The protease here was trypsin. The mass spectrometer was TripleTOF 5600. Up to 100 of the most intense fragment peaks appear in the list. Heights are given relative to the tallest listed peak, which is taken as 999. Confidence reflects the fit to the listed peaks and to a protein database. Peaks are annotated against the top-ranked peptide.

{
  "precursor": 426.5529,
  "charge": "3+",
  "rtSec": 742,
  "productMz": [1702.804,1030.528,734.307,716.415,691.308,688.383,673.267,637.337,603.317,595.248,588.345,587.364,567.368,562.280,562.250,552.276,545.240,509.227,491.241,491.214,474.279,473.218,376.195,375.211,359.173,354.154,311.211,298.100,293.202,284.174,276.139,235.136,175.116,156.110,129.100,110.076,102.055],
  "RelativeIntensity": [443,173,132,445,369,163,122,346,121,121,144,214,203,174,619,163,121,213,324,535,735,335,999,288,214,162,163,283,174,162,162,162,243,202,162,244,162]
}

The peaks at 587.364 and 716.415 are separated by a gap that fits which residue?
The separation is 129.051, consistent with glutamate (E) at residue mass 129.043.

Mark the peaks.
y1+ (175.116); y4+ (376.195); y5+ (491.214); y6+ (562.250); y7+ (691.308); b2+ (276.139); b3+ (375.211); b4+ (474.279); b5+ (587.364); b6+ (716.415); b11++ (552.276); y4-NH3+ (359.173); y5-H2O+ (473.218); y6-NH3+ (545.240); b3-CH4SO+ (311.211); imm. E (102.055)

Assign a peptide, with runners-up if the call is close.
M[Oxidation]KVVIEADGGSR - 0.99

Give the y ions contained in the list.
y1, y4, y5, y6 and y7.